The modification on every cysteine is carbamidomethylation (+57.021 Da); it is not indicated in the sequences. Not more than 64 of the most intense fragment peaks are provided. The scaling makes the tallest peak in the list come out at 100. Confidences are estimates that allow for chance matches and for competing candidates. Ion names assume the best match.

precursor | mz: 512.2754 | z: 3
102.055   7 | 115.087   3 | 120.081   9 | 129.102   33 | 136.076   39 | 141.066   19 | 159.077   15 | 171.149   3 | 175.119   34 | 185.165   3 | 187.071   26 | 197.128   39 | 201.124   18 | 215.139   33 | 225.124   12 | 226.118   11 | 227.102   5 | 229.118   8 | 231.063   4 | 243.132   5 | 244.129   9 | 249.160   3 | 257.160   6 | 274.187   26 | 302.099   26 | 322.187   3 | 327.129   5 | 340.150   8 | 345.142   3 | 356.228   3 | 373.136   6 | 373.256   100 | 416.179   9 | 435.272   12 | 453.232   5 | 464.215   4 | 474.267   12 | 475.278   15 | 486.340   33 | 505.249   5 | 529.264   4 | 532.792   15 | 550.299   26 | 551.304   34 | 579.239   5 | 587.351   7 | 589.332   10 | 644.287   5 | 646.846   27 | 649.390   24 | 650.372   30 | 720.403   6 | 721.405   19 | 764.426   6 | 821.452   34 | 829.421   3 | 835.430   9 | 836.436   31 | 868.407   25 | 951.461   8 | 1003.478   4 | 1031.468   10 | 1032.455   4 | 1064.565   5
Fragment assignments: 175.119 y1 +R, 274.187 y2 +V, 373.256 y3 +V, 486.340 y4 +I, 764.426 y6 +DY, 821.452 y7 +G, 475.278 y8^2 +K, 1064.565 y9 +D, 532.792 y9^2, 589.332 y10^2 +L, 646.846 y11^2 +D, 243.132 b2 +EL, 257.160 y2-NH3, 356.228 y3-NH3, 225.124 b2-H2O, 340.150 b3-H2O, 453.232 b4-H2O, 868.407 b8-H2O, 1031.468 b9-H2O, 1032.455 b9-NH3, 102.055 a1, 215.139 a2, 201.124 int LD-CO, 229.118 int LD, 244.129 int DK, 416.179 int DKGD, 464.215 int KGDY, 136.076 immonium Y
Peptide call: ELDLDKGDYIVVR
Estimated probability: 0.99
Modifications: none
Elemental formula: C68H111N17O23
Calculated monoisotopic mass: 1533.8039 Da
Mass error: +0.3 ppm
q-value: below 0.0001
Precursor neutral mass: 1533.804 Da
Order not shown by the fragments: E1-L2, D8-Y9
Likely co-fragmented peptide: ADDAVDLFR, charge 2, m/z 511.25; its peaks: 187.071 b2, 302.099 b3, 322.187 y2, 373.136 b4, 435.272 y3, 550.299 y4, 720.403 y6, 835.430 y7

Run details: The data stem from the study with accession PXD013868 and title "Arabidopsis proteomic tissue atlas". Organism of origin: Arabidopsis thaliana. Sample conditions: strain: Columbia-0; genotype: wild type. Proteins were cut into peptides with trypsin. Spectra were acquired by HCD fragmentation; the instrument was Q Exactive HF.